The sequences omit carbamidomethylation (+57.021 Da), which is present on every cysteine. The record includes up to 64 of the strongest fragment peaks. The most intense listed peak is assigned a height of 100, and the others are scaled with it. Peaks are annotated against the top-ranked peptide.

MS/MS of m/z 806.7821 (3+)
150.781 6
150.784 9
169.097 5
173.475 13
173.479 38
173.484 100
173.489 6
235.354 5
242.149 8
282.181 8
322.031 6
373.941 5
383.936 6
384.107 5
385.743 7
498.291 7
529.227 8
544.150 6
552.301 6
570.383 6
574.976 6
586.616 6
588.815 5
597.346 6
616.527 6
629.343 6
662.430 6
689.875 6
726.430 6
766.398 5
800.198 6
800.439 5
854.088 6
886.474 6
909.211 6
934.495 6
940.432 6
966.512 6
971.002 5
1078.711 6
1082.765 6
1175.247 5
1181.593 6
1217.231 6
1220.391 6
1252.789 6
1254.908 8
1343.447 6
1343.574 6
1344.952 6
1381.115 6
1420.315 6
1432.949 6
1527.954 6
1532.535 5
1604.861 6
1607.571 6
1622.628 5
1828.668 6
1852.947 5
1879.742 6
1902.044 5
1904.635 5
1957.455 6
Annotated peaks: y6 at 766.398, y8 +TV at 966.512, y10 +NT at 1181.593, b2 +IQ at 242.149
Match: IQGIGAGFVPAILNTTVYDEVIK
Chance of being right: 60%
Other possibilities: anything else (prob. 40%)
Measured neutral mass: 2417.324 Da

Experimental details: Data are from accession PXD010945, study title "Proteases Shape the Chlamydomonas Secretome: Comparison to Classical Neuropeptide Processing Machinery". Species sampled: Chlamydomonas reinhardtii. Sample conditions: material: soluble secretome of mating gametes; extract: SDS-PAGE gel slice, tryptic digest. Digestion was done with trypsin. Fragment spectra were generated by HCD and measured on Orbitrap Fusion.